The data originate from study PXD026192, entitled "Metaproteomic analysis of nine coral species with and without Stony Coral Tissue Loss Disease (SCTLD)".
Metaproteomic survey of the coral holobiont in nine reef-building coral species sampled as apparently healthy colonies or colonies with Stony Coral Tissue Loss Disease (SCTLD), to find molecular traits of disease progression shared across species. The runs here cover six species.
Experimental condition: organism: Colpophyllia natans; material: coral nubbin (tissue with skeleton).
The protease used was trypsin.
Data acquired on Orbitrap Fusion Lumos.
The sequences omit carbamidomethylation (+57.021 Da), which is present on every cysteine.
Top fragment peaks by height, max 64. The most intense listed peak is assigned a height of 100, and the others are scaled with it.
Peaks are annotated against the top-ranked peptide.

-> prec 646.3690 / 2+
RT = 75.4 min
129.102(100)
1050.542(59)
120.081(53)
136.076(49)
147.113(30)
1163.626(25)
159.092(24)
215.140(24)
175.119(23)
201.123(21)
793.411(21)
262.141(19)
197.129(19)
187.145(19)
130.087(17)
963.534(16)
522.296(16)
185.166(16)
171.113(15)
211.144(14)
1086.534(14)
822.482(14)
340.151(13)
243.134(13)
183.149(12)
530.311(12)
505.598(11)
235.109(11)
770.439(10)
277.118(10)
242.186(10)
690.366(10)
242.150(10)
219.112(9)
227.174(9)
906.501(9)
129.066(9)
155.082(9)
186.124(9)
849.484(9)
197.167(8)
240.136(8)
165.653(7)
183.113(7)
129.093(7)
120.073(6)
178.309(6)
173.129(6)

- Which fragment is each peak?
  {"147.11": "y(1) +K", "262.14": "y(2) +D", "522.30": "y(4) +FL", "793.41": "y(7) +GVD", "906.50": "y(8) +I", "1050.54": "y(10) +SG", "1163.63": "y(11) +L", "242.19": "b(2) +KL", "770.44": "b(8)", "129.10": "y(1)-H2O", "130.09": "y(1)-NH3", "120.08": "imm. F"}

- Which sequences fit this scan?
  KLSGIGVDFLDK
Reliability: very strong, 99%
Could also be: none in contention